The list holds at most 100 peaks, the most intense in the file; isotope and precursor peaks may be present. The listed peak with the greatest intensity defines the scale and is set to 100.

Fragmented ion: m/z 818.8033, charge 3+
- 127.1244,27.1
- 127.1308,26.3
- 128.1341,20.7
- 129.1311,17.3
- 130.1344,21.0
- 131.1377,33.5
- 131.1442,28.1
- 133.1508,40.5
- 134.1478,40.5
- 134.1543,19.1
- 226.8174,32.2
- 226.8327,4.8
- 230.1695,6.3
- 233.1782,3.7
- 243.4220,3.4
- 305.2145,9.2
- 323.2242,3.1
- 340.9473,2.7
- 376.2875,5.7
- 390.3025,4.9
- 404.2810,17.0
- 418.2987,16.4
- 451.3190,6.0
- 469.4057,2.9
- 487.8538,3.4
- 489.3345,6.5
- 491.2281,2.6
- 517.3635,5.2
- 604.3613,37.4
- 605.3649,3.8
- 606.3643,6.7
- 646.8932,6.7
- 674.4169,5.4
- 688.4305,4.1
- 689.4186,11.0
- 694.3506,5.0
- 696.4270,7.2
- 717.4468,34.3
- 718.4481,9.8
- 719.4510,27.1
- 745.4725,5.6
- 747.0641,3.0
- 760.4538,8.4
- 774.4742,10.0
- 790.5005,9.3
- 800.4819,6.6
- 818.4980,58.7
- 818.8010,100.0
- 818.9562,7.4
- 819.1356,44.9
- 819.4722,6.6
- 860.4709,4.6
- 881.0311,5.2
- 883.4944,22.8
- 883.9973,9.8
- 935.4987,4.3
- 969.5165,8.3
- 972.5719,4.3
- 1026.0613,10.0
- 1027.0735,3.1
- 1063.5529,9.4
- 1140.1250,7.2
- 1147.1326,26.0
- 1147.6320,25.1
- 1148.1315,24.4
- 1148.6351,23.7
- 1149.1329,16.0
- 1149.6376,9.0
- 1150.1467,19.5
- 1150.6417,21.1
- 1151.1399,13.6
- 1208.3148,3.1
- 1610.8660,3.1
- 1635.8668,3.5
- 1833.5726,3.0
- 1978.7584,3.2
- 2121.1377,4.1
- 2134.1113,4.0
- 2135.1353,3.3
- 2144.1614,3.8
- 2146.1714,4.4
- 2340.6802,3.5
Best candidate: (tmtpro)-VIGDGNK(tmtpro)VQQIQYLDR, 99%
Formula: C96[13C]14H182N26[15N]4O32
Calculated mass: 2453.3888 Da
Precursor error: -0.3 ppm
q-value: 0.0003
Taxon: Bdellovibrio bacteriovorus
Measured neutral mass: 2453.388 Da
Order not fixed by the main ion series: G3-D4, G5-N6, Q10-I11, Q12-R16
Annotated peaks:
- 127.12: tag reporter
- 127.13: tag reporter
- 128.13: tag reporter
- 129.13: tag reporter
- 130.13: tag reporter
- 131.14: tag reporter
- 131.14: tag reporter
- 133.15: tag reporter
- 134.15: tag reporter
- 134.15: tag reporter
- 305.21: tag ion
- 376.29: a1
- 404.28: b1
- 517.36: b2
- 646.89: b7++
- 689.42: b4
- 694.35: y5
- 696.43: b8++
- 760.45: b9++
- 774.47: internal NK(tmtpro)VQ
- 818.80: parent+++
- 819.14: parent+++ M+1
- 819.47: parent+++ M+2
- 860.47: b6
- 881.03: b11++
- 883.49: y12++
- 884.00: y12++ M+1
- 935.50: y7
- 969.52: y14++
- 1026.06: y15++
- 1063.55: y8

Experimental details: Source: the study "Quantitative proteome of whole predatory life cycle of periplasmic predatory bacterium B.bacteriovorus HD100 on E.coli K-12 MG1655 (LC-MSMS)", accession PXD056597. The sample was taken from Bdellovibrio bacteriovorus HD100. Digested with trypsin. Source instrument: Orbitrap Fusion Lumos.